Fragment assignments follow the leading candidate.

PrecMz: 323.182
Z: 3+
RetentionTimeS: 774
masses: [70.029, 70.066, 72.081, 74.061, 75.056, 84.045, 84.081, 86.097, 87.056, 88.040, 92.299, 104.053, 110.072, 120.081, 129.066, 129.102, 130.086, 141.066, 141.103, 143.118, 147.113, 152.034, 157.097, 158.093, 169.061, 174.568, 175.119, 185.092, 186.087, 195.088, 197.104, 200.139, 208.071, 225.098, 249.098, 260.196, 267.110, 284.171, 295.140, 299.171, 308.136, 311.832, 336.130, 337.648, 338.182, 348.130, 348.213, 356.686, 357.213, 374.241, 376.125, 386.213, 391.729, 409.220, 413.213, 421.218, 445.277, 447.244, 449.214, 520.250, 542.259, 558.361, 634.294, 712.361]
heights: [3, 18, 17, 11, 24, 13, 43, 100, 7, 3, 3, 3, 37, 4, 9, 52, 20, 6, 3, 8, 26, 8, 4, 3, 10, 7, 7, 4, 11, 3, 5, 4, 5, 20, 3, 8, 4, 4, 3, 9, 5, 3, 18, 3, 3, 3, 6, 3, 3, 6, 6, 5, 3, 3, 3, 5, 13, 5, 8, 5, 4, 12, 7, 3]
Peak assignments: 147.113 y1 +K | 74.061 y1^2 | 260.196 y2 +L | 374.241 y3 +N | 445.277 y4 +A | 558.361 y5 +L | 348.213 y6^2 +H | 391.729 y7^2 +S | 186.087 b2 +GQ | 129.102 y1-H2O | 130.086 y1-NH3 | 357.213 y3-NH3 | 447.244 y8-NH3^2 | 169.061 b2-NH3 | 158.093 a2 | 197.104 internal SH-CO | 225.098 internal SH | 299.171 internal LAN | 338.182 internal SHL | 409.220 internal SHLA | 84.045 imm. Q-NH3 | 84.081 imm. K-NH3 | 86.097 imm. L/I | 87.056 imm. N | 110.072 imm. H
Possible peptides: {"GQSHLANLK": "confident"}
Modifications: none
Explained intensity: 65%
Stretches of unproven order: G1-Q2

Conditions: Three runs acquired in data-dependent mode are present. The protease used was trypsin. The experiment used HCD for fragmentation.